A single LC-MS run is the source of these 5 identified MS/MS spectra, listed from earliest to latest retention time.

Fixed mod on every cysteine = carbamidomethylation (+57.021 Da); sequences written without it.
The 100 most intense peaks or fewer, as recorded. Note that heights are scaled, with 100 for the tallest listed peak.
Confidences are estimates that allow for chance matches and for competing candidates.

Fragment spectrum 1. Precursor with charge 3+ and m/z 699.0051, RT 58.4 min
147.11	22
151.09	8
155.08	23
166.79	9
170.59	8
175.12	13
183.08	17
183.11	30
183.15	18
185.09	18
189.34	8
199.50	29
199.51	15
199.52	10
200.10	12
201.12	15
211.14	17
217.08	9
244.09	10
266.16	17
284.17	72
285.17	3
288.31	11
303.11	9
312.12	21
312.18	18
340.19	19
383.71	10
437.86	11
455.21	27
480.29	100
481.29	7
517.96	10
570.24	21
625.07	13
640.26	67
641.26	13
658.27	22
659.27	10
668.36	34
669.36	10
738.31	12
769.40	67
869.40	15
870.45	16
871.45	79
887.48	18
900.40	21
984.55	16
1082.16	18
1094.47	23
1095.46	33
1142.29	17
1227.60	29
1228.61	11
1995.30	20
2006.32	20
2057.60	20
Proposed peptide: QAEVDDPLEDLTTGMPVHK
Certainty: secure
Not ruled out: n/a
Molecular formula: C89H143N23O33S
Error: -0.2 ppm
Bonds covered: 9 of 18
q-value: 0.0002
Labelled peaks: 480.29 y4 | 284.17 y2 | 640.26 b6-18 | 769.40 y7 | 668.36 y6 | 1227.60 y11 | 455.21 internal-DPLE | 1094.47 b10-18 | 147.11 y1 | 658.27 b6 | 312.12 b3-17 | 340.19 internal-PLE | 183.15 internal-PL-28 | 266.16 y2-18 | 183.08 b2-17 | 211.14 internal-PL | 870.45 y8 | 641.26 b6-18 13C | 200.10 b2 | 1228.61 y11 13C | 669.36 y6 13C | 659.27 b6 13C | 481.29 y4 13C | 285.17 y2 13C

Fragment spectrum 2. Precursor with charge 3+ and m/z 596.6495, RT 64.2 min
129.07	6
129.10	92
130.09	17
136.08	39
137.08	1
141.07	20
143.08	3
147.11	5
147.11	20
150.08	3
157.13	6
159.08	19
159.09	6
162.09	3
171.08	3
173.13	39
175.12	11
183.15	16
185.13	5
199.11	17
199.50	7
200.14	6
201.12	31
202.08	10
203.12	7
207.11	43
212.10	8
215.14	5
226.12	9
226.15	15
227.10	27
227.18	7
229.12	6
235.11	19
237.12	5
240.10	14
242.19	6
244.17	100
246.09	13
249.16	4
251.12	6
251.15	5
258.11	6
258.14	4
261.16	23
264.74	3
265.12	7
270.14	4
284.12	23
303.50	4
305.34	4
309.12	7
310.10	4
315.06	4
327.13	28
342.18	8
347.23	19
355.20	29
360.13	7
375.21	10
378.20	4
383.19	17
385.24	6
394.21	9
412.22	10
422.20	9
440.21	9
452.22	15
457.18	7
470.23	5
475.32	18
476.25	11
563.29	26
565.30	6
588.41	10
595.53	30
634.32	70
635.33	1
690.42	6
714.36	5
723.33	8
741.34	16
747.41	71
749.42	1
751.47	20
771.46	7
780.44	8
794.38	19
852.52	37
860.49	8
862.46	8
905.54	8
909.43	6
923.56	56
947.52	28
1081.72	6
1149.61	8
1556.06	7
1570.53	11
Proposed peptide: GTSFMNNLATYIKLSK
Certainty: secure
Not ruled out: n/a
Molecular formula: C80H130N20O24S
Error: -1.2 ppm
Bonds covered: 8 of 15
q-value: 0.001
Labelled peaks: 129.10 y1-18 | 923.56 y8 | 136.08 imm. Y | 852.52 y7 | 147.11 y1 | 141.07 b2-18 | 751.47 y6 | 347.23 y3 | 159.08 b2 | 475.32 y4 | 130.09 y1-17 | 588.41 y5 | 905.54 y8-18 | 137.08 imm. Y 13C
Further peaks fit a co-eluting peptide: EQSLPEGVSIIASTMPK, 3+, precursor 596.31. Ions: 244.17 y2 | 258.11 b2 | 375.21 y3 | 476.25 y4 | 563.29 y5 | 634.32 y6 | 741.34 b7 | 747.41 y7 | 860.49 y8 | 947.52 y9

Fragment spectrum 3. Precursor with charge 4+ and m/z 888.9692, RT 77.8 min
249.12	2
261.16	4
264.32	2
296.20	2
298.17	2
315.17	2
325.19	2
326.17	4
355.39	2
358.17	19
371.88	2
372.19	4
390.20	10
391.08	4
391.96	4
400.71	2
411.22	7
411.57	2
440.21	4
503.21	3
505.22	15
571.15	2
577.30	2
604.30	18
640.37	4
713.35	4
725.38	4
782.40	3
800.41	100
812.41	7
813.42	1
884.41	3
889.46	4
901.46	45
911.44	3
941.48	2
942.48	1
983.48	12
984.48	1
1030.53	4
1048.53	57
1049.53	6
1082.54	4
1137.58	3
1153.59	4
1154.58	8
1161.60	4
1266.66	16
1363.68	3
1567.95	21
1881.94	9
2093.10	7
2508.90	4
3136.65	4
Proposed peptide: NKDPLNDSVVALLGDSKDPLVSNLFTPVVDEGGK
Certainty: probable
Not ruled out: n/a
Molecular formula: C156H254N40O54
Error: +3.3 ppm
Bonds covered: 16 of 33
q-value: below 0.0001
Labelled peaks: 800.41 y8 | 1048.53 y10 | 901.46 y9 | 358.17 b3 | 604.30 y6 | 1266.66 b12 | 505.22 y5 | 983.48 b9 | 390.20 y4 | 1881.94 b18 | 411.22 internal-PVVD | 1049.53 y10 13C | 1030.53 y10-18 | 1082.54 b10 | 1153.59 b11 | 1161.60 y11 | 725.38 y21^3 | 326.17 internal-DPL | 261.16 y3 | 372.19 y4-18 | 440.21 internal-DPLN | 782.40 y8-18 | 884.41 b8 | 577.30 b11^2 | 400.71 y8^2 | 296.20 internal-PVV | 249.12 internal-FT | 315.17 internal-SNL | 325.19 internal-PLN | 298.17 internal-TPV | 941.48 b18^2 | 984.48 b9 13C

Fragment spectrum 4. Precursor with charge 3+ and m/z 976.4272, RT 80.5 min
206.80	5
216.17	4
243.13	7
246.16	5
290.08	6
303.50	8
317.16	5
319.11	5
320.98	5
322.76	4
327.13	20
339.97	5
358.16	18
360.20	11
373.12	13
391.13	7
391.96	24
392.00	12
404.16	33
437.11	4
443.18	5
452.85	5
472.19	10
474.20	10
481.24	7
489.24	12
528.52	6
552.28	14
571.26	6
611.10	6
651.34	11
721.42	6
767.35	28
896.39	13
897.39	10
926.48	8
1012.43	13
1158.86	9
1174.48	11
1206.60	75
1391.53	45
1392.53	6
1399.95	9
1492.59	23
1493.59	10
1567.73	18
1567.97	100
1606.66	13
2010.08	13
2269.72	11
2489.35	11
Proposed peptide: VCETVLPNDFFLTGCYDEFMENAR
Certainty: probable
Not ruled out: n/a
Molecular formula: C128H187N31O42S3
Error: -0.5 ppm
Bonds covered: 8 of 23
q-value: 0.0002
Labelled peaks: 1391.53 y11 | 767.35 y6 | 1492.59 y12 | 327.13 internal-PND | 896.39 y7 | 373.12 internal-CET-18 | 489.24 y4 | 360.20 y3 | 1174.48 y9 | 474.20 internal-PNDF | 897.39 y7 13C | 1493.59 y12 13C | 472.19 b4-18 | 391.13 internal-CET | 1392.53 y11 13C | 571.26 b5-18 | 246.16 y2

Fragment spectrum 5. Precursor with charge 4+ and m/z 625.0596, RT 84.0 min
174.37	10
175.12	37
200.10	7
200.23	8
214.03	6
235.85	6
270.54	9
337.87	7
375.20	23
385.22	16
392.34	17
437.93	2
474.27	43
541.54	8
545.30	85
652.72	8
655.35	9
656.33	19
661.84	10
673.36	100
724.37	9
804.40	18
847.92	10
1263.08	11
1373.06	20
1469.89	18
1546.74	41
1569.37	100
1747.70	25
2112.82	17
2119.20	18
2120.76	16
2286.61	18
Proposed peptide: IRDERYDELIENFMQAVAER
Certainty: probable
Not ruled out: n/a
Molecular formula: C107H169N31O36S
Error: +1.0 ppm
Bonds covered: 8 of 19
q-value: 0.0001
Labelled peaks: 673.36 y6 | 545.30 y5 | 474.27 y4 | 1546.74 b12 | 175.12 y1 | 375.20 y3 | 656.33 y6-17 | 804.40 y7 | 385.22 b3 | 655.35 y6-18 | 200.10 internal-QA

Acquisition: Sample species: Schistosoma mansoni. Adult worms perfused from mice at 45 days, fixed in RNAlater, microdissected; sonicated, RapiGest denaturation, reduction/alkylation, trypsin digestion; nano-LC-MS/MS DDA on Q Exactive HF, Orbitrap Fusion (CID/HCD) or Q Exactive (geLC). Sample details: material: esophageal fragment; time: adult, 45 days after mouse infection. Digest: trypsin.